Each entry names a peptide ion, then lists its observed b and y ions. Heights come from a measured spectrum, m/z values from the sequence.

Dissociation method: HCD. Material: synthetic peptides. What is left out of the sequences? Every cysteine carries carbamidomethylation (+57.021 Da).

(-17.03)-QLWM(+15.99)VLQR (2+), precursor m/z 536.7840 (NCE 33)
(848.445, 7)[y6] (662.365, 62)[y5] (657.307, 4)[b5]
(558.238, 50)[b4] (515.330, 100)[y4] (424.726, 14)[y6^2]
(416.262, 90)[y3] (411.203, 75)[b3] (303.178, 57)[y2]
(225.123, 4)[b2] (175.119, 42)[y1]

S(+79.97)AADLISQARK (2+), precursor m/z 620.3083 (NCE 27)
(1001.574, 11)[y9] (930.537, 71)[y8] (815.510, 42)[y7]
(702.426, 77)[y6] (589.342, 100)[y5] (538.191, 10)[b5]
(536.809, 24)[y10^2] (502.310, 8)[y4] (501.291, 29)[y9^2]
(465.772, 27)[y8^2] (425.107, 23)[b4] (408.259, 16)[y7^2]
(374.251, 10)[y3] (310.080, 16)[b3] (239.043, 9)[b2]
(147.113, 13)[y1]

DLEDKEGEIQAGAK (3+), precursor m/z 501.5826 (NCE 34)
(1030.553, 6)[y10] (916.389, 15)[b8] (902.458, 72)[y9]
(787.347, 3)[b7] (773.415, 100)[y8] (730.325, 4)[b6]
(716.394, 14)[y7] (637.815, 37)[y12^2] (601.283, 3)[b5]
(587.351, 49)[y6] (573.293, 31)[y11^2] (515.780, 43)[y10^2]
(474.267, 50)[y5] (473.188, 3)[b4] (358.161, 5)[b3]
(346.208, 83)[y4] (294.179, 4)[y6^2] (275.171, 53)[y3]
(229.118, 47)[b2] (218.150, 18)[y2] (147.113, 39)[y1]
(138.089, 7)[y3^2]

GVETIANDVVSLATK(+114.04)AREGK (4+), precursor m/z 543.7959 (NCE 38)
(1273.722, 13)[y11] (1198.631, 5)[b12] (1174.654, 42)[y10]
(1087.622, 18)[y9] (1013.532, 9)[b19^2] (974.538, 92)[y8]
(903.501, 78)[y7] (899.447, 4)[b9] (842.449, 6)[b16^2]
(836.952, 14)[y15^2] (802.453, 39)[y6] (800.378, 16)[b8]
(744.412, 10)[y13^2] (686.899, 10)[y12^2] (637.365, 80)[y11^2]
(587.831, 100)[y10^2] (571.309, 12)[b6] (560.315, 50)[y5]
(544.315, 52)[y9^2] (500.271, 14)[b5] (489.278, 19)[y4]
(487.773, 73)[y8^2] (452.254, 33)[y7^2] (401.730, 6)[y6^2]
(387.187, 22)[b4] (333.177, 5)[y3] (286.140, 13)[b3]
(204.134, 13)[y2] (157.097, 45)[b2] (147.113, 11)[y1]

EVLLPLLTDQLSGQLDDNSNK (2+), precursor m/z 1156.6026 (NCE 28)
(1857.919, 13)[y17] (1647.782, 4)[y15] (1534.698, 14)[y14]
(1433.650, 7)[y13] (1322.757, 1)[b12] (1318.623, 6)[y12]
(1235.725, 3)[b11] (1190.565, 10)[y11] (1122.641, 4)[b10]
(1077.481, 26)[y10] (1042.547, 1)[y19^2] (994.582, 1)[b9]
(990.449, 18)[y9] (986.005, 17)[y18^2] (933.427, 3)[y8]
(929.463, 68)[y17^2] (879.555, 3)[b8] (824.395, 2)[y15^2]
(805.369, 13)[y7] (778.507, 10)[b7] (692.285, 14)[y6]
(665.423, 13)[b6] (577.258, 10)[y5] (552.339, 8)[b5]
(462.231, 9)[y4] (455.286, 23)[b4] (348.188, 6)[y3]
(342.202, 100)[b3] (261.156, 4)[y2] (229.118, 37)[b2]
(147.113, 2)[y1]

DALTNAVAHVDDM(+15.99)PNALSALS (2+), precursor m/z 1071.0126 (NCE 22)
(1369.605, 17)[b13] (1222.570, 5)[b12] (1149.509, 1)[y11]
(1107.543, 5)[b11] (1034.482, 1)[y10] (1018.491, 47)[b20^2]
(992.516, 5)[b10] (977.981, 1)[y19^2] (961.949, 35)[b19^2]
(926.431, 31)[b18^2] (921.439, 3)[y18^2] (919.455, 2)[y9]
(893.448, 3)[b9] (882.915, 79)[b17^2] (826.373, 100)[b16^2]
(790.854, 16)[b15^2] (772.420, 22)[y8] (756.389, 3)[b8]
(685.352, 4)[b7] (586.283, 5)[b6] (561.324, 3)[y6]
(490.287, 9)[y5] (401.203, 2)[b4] (377.203, 12)[y4]
(300.155, 2)[b3] (290.171, 2)[y3] (219.134, 6)[y2]

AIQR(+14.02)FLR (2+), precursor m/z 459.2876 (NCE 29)
(743.456, 70)[b6] (733.447, 2)[y5] (630.372, 22)[b5]
(483.304, 10)[b4] (435.271, 36)[y3] (423.769, 5)[y6^2]
(367.227, 8)[y5^2] (315.690, 2)[b5^2] (313.187, 8)[b3]
(288.203, 9)[y2] (242.156, 2)[b4^2] (185.128, 32)[b2]
(175.119, 100)[y1]

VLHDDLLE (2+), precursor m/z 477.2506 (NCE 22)
(806.441, 95)[b7] (693.357, 100)[b6] (580.273, 6)[b5]
(403.724, 6)[b7^2] (350.219, 1)[b3] (347.182, 5)[b6^2]
(261.145, 18)[y2] (148.060, 99)[y1]

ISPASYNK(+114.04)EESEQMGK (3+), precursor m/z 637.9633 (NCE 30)
(1543.669, 5)[y12] (1456.637, 2)[y11] (1293.574, 7)[y10]
(1179.531, 6)[y9] (937.393, 33)[y8] (899.899, 19)[y15^2]
(856.383, 100)[y14^2] (808.351, 64)[y7] (807.857, 16)[y13^2]
(772.338, 27)[y12^2] (728.822, 8)[y11^2] (679.308, 42)[y6]
(647.291, 11)[y10^2] (592.276, 13)[y5] (590.269, 11)[y9^2]
(463.233, 14)[y4] (335.175, 21)[y3] (204.134, 29)[y2]
(201.123, 45)[b2] (147.113, 11)[y1]

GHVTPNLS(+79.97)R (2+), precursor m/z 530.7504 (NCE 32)
(866.413, 4)[y7] (767.345, 3)[y6] (666.297, 4)[y5]
(395.204, 15)[b4] (294.156, 44)[b3] (195.088, 100)[b2]
(175.119, 6)[y1]

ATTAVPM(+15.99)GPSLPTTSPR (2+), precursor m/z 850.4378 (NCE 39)
(1256.630, 24)[y12] (1159.578, 4)[y11] (1012.542, 73)[y10]
(955.521, 31)[y9] (858.468, 8)[y8] (771.436, 14)[y7]
(658.352, 100)[y6] (628.819, 10)[y12^2] (561.299, 6)[y5]
(478.264, 4)[y9^2] (460.251, 10)[y4] (444.245, 4)[b5]
(359.204, 16)[y3] (345.177, 45)[b4] (274.140, 22)[b3]
(272.172, 29)[y2] (175.119, 6)[y1] (173.092, 41)[b2]

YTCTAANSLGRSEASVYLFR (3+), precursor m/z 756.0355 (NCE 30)
(1071.547, 2)[y9] (1052.018, 20)[y19^2] (1001.494, 100)[y18^2]
(984.515, 2)[y8] (972.960, 2)[b18^2] (921.479, 73)[y17^2]
(870.955, 69)[y16^2] (855.472, 8)[y7] (835.436, 61)[y15^2]
(799.918, 34)[y14^2] (784.435, 5)[y6] (742.896, 13)[y13^2]
(699.380, 8)[y12^2] (697.403, 1)[y5] (642.838, 12)[y11^2]
(614.328, 2)[y10^2] (598.335, 6)[y4] (526.197, 2)[b4]
(435.271, 2)[y3] (425.149, 3)[b3] (265.118, 22)[b2]
(175.119, 4)[y1]

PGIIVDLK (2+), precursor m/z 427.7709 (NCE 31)
(757.482, 64)[y7] (700.460, 17)[y6] (595.345, 19)[b6]
(587.376, 36)[y5] (480.318, 6)[b5] (474.292, 27)[y4]
(381.250, 22)[b4] (375.224, 29)[y3] (268.166, 64)[b3]
(260.197, 100)[y2] (155.081, 76)[b2] (147.113, 49)[y1]